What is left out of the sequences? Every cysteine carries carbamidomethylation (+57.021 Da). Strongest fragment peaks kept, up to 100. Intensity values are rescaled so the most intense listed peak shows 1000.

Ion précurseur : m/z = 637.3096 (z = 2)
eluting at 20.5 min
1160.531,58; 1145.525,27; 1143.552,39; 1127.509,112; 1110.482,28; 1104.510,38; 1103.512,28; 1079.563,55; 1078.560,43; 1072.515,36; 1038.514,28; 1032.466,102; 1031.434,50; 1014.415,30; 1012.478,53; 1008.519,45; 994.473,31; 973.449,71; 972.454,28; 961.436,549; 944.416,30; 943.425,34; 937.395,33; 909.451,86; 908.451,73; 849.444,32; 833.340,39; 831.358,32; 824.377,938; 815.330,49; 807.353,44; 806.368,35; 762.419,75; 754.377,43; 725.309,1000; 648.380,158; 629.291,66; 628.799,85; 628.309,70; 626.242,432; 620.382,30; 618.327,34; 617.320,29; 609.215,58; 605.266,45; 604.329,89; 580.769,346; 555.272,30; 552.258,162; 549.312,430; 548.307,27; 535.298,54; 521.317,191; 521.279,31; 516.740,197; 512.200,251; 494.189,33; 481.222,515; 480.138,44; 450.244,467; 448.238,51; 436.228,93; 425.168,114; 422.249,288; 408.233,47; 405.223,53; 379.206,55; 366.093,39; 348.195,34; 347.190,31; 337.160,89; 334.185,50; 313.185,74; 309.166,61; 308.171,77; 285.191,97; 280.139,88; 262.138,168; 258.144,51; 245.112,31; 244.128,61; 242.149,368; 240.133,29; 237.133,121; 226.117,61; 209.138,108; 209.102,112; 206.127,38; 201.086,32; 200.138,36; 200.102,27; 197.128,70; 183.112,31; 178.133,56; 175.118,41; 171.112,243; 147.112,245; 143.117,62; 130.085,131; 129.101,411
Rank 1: LGAAHVVNSM(diox)DK - 90%
Formula: C52H88N16O19S
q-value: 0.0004
From protein: alcohol dehydrogenase (Fjoh_4167, A5FC99)
Location: 211-222
Observed mass: 1272.605 Da
Stretches of unproven order: none
Fragment ions:
147.112	y1
262.138	y2
425.168	y3
512.200	y4
626.242	y5
725.309	y6
824.377	y7
961.436	y8
481.222	y8^2
1032.466	y9
516.740	y9^2
1103.512	y10
552.258	y10^2
1160.531	y11
580.769	y11^2
171.112	b2
242.149	b3
313.185	b4
450.244	b5
549.312	b6
648.380	b7
762.419	b8
1012.478	b10
1127.509	b11
129.101	y1-H2O
130.085	y1-NH3
244.128	y2-H2O
245.112	y2-NH3
494.189	y4-H2O
609.215	y5-NH3
806.368	y7-H2O
807.353	y7-NH3
943.425	y8-H2O
944.416	y8-NH3
994.473	b10-H2O
1110.482	b11-NH3
143.117	a2
285.191	a4
422.249	a5
521.317	a6
620.382	a7
628.309	parent-H2O^2
628.799	parent-NH3^2
200.102	internal-GAA
209.102	internal-AH
209.138	internal-HV-CO
237.133	internal-HV
280.139	internal-AAH
308.171	internal-AHV
337.160	internal-GAAH
366.093	internal-SM(diox)D
379.206	internal-AAHV
480.138	internal-NSM(diox)D
1104.510	y10+i

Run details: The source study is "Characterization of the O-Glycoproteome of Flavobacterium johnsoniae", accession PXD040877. organism=Flavobacterium johnsoniae UW101. The protease used was trypsin. Data acquired on Orbitrap Fusion Lumos.